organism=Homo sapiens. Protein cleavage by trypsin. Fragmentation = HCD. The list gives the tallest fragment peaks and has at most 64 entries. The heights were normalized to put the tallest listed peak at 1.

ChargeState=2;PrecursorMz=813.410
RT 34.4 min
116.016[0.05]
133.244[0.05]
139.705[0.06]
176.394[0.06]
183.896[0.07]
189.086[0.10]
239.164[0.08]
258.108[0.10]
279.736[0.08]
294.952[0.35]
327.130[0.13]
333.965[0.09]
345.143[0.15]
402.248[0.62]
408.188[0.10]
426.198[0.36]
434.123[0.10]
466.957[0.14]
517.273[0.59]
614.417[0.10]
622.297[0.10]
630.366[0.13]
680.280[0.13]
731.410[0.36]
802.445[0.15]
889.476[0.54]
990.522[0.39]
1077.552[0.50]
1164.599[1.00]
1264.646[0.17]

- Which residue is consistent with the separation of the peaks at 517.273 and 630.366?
  The distance between the peaks is 113.093, which fits the residue mass of leucine or isoleucine (L/I), 113.084.

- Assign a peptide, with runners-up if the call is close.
  TSSSVSSTSATIN[Deamidated]GGLR
Chance of being right: 99%

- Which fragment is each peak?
  - 189.09: b2
- 258.11: b3-18
- 345.14: b4-18
- 402.25: y4
- 517.27: y5
- 630.37: y6
- 731.41: y7
- 802.45: y8
- 889.48: y9
- 990.52: y10
- 1077.55: y11
- 1164.60: y12

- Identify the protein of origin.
  Villin-like protein (VILL, O15195), residues 781 to 797.

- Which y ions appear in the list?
  y4, y5, y6, y7, y8, y9, y10, y11 and y12.